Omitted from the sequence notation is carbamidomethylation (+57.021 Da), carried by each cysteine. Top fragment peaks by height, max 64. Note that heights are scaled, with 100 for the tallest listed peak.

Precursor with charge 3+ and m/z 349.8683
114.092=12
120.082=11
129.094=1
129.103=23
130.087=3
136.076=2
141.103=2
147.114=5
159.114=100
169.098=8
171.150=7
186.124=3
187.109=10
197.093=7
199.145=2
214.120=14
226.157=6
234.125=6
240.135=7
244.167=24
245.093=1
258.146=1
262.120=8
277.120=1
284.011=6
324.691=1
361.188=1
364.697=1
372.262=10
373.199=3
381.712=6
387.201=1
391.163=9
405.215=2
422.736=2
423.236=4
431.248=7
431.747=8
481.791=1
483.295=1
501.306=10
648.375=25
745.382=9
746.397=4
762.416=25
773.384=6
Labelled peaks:
| m/z | ion |
|---|---|
| 147.114 | y1+ |
| 244.167 | y2+ |
| 372.262 | y3+ |
| 501.306 | y4+ |
| 648.375 | y5+ |
| 324.691 | y5++ |
| 762.416 | y6+ |
| 381.712 | y6++ |
| 431.248 | y7++ |
| 187.109 | b2+ |
| 129.103 | y1-H2O+ |
| 130.087 | y1-NH3+ |
| 226.157 | y2-H2O+ |
| 483.295 | y4-H2O+ |
| 373.199 | y6-NH3++ |
| 422.736 | y7-NH3++ |
| 169.098 | b2-H2O+ |
| 159.114 | a2+ |
| 171.150 | VV-CO internal |
| 186.124 | VN-CO internal |
| 199.145 | VV internal |
| 214.120 | VN internal |
| 234.125 | NF-CO internal |
| 240.135 | EK-H2O internal |
| 258.146 | EK internal |
| 262.120 | NF internal |
| 277.120 | FE internal |
| 361.188 | VNF internal |
| 391.163 | NFE internal |
| 405.215 | FEK internal |
| 120.082 | immonium F |
Proposed sequence: SVVNFEKPK 99%
Mods: none; Chemical formula: C48H78N12O14; Calculated mass: 1046.5760 Da; Mass error: +6.7 ppm; Measured neutral mass: 1046.583 Da

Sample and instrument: Organism: Homo sapiens. Fragmentation method: HCD.